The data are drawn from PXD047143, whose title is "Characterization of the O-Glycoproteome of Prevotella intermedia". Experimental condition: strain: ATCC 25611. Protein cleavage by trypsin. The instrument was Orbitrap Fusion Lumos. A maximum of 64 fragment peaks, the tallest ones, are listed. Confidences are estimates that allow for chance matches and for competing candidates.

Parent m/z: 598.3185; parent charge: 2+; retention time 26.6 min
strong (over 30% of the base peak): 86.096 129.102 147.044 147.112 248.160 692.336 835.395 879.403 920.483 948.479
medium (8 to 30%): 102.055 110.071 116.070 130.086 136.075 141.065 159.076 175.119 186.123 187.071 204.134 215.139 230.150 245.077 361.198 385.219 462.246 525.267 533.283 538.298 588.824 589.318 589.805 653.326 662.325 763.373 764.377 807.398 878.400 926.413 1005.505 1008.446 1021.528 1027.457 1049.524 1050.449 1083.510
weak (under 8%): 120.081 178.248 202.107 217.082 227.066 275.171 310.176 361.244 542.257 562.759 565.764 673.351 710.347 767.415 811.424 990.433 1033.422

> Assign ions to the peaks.
86.096 imm. L/I | 129.102 y1-H2O+ | 130.086 y1-NH3+ | 136.075 imm. Y | 147.112 y1+ | 215.139 internal IT | 230.150 y2-H2O+ | 248.160 y2+ | 361.244 y3+ | 385.219 b3+ | 525.267 b9++ | 589.318 parent-H2O++ | 589.805 parent-NH3++ | 692.336 b6+ | 807.398 a7+ | 811.424 y7+ | 835.395 b7+ | 920.483 a8+ | 948.479 b8+ | 1021.528 y9-H2O+ | 1049.524 b9+

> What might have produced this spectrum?
RIDSYGE(me)ITK
Confidence in the match: very likely, 90%

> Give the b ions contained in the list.
b3, b6, b7, b8 and b9.

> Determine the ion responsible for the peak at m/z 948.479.
The peak at m/z 948.479 is the ion b8+, which here means the first 8 residues (RIDSYGEI), charge 1+.